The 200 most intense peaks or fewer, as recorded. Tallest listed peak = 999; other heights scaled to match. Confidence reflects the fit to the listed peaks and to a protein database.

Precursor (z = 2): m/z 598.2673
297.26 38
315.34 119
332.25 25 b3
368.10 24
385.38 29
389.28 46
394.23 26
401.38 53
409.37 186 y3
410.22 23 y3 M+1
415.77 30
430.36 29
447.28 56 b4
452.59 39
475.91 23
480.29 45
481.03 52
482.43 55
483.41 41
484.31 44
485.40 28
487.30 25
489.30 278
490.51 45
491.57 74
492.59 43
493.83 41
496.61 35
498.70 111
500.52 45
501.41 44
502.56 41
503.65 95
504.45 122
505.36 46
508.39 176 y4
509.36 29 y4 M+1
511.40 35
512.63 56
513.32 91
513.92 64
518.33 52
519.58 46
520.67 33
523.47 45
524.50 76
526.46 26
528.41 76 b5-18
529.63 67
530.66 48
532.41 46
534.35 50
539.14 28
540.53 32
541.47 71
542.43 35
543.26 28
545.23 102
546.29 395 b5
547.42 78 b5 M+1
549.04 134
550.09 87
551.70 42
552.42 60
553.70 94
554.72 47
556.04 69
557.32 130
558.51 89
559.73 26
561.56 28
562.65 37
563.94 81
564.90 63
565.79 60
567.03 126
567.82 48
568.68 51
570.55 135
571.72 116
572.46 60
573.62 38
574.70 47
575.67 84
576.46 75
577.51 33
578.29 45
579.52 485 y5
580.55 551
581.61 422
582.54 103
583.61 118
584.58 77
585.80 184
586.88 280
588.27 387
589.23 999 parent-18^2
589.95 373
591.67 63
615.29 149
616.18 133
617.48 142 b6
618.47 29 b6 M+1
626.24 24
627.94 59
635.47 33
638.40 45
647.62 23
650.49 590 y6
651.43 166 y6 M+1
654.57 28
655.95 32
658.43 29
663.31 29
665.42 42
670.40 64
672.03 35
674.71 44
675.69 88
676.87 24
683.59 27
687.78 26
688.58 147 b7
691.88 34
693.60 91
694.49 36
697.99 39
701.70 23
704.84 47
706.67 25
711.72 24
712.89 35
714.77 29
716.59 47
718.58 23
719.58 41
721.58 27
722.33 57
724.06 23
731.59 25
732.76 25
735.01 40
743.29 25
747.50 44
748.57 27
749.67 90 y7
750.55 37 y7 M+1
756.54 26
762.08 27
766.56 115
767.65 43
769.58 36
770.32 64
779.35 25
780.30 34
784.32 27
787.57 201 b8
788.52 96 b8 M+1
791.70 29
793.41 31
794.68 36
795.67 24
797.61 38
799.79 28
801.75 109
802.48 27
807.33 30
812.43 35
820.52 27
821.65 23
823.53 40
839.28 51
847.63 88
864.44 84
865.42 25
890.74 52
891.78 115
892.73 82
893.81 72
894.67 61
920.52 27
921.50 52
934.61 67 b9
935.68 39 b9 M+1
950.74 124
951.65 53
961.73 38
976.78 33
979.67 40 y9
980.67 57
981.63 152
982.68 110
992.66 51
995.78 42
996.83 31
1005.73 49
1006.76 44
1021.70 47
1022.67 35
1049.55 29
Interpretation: DTDDVAAVM(+15.99)SR, 99%
Modifications: oxidation on M9
Formula: C46H78N14O21S
Theoretical neutral mass: 1194.5187 Da
Mass error: +1.2 ppm
Matched intensity: 27%
Precursor neutral mass: 1194.520 Da
Order not fixed by the main ion series: D1-T2, S10-R11

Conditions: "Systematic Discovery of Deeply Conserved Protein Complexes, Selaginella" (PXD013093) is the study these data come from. This sample is of Selaginella moellendorffii origin. Conditions of this sample: run type: fraction series; material: green tissue; extract: native protein extract, size exclusion chromatography; fraction: SEC fraction 05. Peptides were generated by digestion with trypsin. Instrument for these spectra: Orbitrap Fusion Lumos. MS2 resolution: low (0.5 m/z tolerance).